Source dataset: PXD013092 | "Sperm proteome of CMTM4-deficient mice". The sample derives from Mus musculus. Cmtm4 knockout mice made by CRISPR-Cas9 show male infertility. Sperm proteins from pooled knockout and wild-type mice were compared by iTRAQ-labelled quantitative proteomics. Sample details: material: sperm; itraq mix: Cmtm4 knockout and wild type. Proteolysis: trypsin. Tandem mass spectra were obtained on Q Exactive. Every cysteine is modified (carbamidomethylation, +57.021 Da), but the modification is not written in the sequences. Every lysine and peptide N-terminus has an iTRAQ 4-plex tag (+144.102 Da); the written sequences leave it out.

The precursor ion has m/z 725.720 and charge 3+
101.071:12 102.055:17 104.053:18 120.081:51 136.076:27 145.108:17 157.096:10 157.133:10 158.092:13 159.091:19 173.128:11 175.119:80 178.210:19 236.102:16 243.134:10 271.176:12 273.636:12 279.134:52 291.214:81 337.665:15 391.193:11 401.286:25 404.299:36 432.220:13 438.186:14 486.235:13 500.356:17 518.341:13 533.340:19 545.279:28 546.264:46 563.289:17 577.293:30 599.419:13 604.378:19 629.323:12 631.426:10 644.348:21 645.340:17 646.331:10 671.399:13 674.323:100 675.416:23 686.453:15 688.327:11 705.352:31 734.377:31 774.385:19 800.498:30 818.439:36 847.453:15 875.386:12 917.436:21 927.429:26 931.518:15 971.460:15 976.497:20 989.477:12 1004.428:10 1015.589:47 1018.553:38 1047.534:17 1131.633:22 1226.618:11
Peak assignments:
  101.071 imm Q
  102.055 imm E
  145.108 cleaved tag
  158.092 y1-NH3
  175.119 y1
  391.193 y3
  432.220 b3
  546.264 b4
  577.293 y5
  646.331 a5
  674.323 b5
  688.327 y6-NH3
  705.352 y6
  818.439 y7
  927.429 b8-H2O
  931.518 y8
  1018.553 y9
  1131.633 y10
  1226.618 b11-H2O
Call: ESANQPSSVLSLLQSVSER
How sure: high
Molecular formula: C88[13C]3H155N26[15N]O34 | Explained intensity: 37% | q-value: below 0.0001 | Protein: Beta/gamma crystallin domain-containing protein 3 (Crybg3, Q80W49) | Taxon: Mus musculus | Precursor neutral mass: 2174.138 Da